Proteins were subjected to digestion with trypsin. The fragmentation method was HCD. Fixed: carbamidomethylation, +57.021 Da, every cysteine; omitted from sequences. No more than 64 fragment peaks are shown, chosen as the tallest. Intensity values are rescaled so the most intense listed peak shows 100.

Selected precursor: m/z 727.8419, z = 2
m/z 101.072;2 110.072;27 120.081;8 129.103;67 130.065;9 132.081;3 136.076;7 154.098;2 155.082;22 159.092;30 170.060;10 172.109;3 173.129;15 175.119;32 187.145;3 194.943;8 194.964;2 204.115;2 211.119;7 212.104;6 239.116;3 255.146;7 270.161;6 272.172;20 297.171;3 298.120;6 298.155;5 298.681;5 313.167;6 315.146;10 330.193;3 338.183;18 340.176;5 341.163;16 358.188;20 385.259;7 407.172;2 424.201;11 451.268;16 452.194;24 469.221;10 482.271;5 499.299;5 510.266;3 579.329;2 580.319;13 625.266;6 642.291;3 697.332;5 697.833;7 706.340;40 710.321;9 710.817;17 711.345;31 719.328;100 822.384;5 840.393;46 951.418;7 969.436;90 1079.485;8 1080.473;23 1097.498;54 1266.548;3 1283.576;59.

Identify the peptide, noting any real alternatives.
{"(carb)-KWQEEMELYR": 0.99}

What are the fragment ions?
101.072 = Q immonium | 136.076 = Y immonium | 159.092 = W immonium | 172.109 = b(1) | 175.119 = y(1) | 315.146 = internal WQ | 330.193 = a(2) | 338.183 = y(2) | 340.176 = b(2)-H2O | 341.163 = b(2)-NH3 | 358.188 = b(2) | 451.268 = y(3) | 469.221 = b(3)-NH3 | 642.291 = y(9)²⁺ | 711.345 = y(5) | 719.328 = precursor-NH3²⁺ | 822.384 = y(6)-H2O | 840.393 = y(6) | 951.418 = y(7)-H2O | 969.436 = y(7) | 1079.485 = y(8)-H2O | 1080.473 = y(8)-NH3 | 1097.498 = y(8) | 1266.548 = y(9)-NH3 | 1283.576 = y(9)

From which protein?
Apolipoprotein A-I (APOA1, P02647), residues 131 to 140.

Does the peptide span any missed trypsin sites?
1 in total, after K1.

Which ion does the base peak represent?
mz=719.328; ion=precursor-NH3²⁺; description=the whole peptide after loss of ammonia

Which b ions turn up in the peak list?
b1 and b2.